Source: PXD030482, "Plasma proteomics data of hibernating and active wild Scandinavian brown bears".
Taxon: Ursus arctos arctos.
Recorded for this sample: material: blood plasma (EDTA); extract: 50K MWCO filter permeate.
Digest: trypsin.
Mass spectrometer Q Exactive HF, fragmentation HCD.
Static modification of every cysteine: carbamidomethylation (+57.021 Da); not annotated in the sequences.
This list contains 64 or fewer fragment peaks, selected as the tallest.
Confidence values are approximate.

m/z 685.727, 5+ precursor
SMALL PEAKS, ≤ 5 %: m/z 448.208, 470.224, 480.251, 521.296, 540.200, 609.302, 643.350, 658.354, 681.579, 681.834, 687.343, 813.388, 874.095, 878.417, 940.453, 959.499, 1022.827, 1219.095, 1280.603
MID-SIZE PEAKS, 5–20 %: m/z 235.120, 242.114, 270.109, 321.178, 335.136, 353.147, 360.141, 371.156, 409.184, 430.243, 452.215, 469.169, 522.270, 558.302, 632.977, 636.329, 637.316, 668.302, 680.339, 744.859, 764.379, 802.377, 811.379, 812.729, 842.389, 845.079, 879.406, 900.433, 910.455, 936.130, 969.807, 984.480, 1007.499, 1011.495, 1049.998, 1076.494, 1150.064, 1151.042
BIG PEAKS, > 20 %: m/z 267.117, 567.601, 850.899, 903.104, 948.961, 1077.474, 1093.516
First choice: TEEGTTVSSPHISMAPVPDEERDSGKEQGPTR [confident]
Modifications: none
Calculated mass: 3423.5849 Da
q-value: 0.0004
Protein: Thiol proteinase inhibitor (KNG1, A0A384D9F9)
Position in protein: 394-425
Neutral mass: 3423.599 Da
Assignments: y4 430.243, y5 558.302, y6 687.343, y9 959.499, y9^2 480.251, y12^2 680.339, y13^2 744.859, y14^2 802.377, y15^2 850.899, y15^3 567.601, y16^2 900.433, y17^2 948.961, y17^3 632.977, y18^2 984.480, y19^2 1049.998, y20^2 1093.516, y21^2 1150.064, y22^3 812.729, y23^3 845.079, y24^3 874.095, y25^3 903.104, y26^3 936.130, y27^3 969.807, b3 360.141, b16^2 813.388, y15-NH3^2 842.389, y17-NH3^2 940.453, internal-PH 235.120, internal-SSPH 409.184, internal-PHISMA 637.316